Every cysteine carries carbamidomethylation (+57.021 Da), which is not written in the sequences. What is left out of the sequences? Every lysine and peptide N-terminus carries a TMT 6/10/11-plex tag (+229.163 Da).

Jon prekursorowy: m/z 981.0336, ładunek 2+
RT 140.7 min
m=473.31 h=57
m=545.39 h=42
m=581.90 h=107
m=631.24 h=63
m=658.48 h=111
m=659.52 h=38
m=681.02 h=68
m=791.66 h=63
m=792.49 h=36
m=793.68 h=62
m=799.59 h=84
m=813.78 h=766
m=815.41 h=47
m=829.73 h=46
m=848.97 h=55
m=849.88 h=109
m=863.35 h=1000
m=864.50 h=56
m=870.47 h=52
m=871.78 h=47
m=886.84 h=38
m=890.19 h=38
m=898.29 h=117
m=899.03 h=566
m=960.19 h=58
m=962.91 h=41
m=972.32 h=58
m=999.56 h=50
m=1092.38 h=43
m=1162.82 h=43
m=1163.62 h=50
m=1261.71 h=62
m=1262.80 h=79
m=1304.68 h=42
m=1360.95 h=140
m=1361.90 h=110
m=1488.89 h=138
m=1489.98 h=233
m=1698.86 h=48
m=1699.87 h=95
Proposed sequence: TITLPDEYVVQHVAF - confident, 99%
Elemental formula: C89[13C]4H142N19[15N]O26
Share of listed intensity explained: 55%
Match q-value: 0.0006
Protein: Pre-mRNA-processing factor 19 (PAPYR_1961, A0ABQ8UQH0)
Protein's organism: Paratrimastix pyriformis
Order taken from the database: T1-T3, P5-D6, A14-F15
Peak annotations:
473.31  y4
545.39  b3
658.48  b4
659.52  b4 isotope
799.59  y7
813.78  b12^2
863.35  b13^2
870.47  b6
972.32  precursor-H2O^2
999.56  b7
1162.82  b8
1261.71  b9
1360.95  b10
1361.90  b10 isotope
1488.89  b11

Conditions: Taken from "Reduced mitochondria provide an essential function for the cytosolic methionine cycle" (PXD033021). The sample was obtained from Paratrimastix pyriformis. The sample was digested using trypsin. Acquired on Orbitrap Fusion with CID. Low-resolution MS/MS; allow 0.5 m/z on fragment masses.